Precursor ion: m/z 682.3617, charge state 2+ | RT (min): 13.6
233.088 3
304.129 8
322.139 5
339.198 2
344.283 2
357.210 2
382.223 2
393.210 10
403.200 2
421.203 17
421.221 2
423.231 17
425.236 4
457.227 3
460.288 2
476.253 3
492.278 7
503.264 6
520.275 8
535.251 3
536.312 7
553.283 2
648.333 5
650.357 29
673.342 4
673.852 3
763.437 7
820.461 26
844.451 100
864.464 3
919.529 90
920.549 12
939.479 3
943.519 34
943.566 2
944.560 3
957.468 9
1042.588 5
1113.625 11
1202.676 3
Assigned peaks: 233.088 (b2-H2O) | 304.129 (b3-H2O) | 322.139 (b3) | 357.210 (SAVV internal) | 393.210 (a4) | 403.200 (b4-H2O) | 421.203 (b4) | 492.278 (a5) | 520.275 (b5) | 535.251 (y4) | 648.333 (y5) | 673.852 (precursor-NH3 2+) | 844.451 (y7) | 943.519 (y8) | 1042.588 (y9) | 1113.625 (y10)
Candidate: YSAVVPVIQ(-nh3)YNK
Chance of being right: 0.40
Close rivals: YSAVVPVIQYN(-nh3)K 0.35; something else 0.25
Neutral mass: 1362.709 Da

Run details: Proteins were proteolysed with trypsin. How were the spectra acquired? On timsTOF Pro, using CID.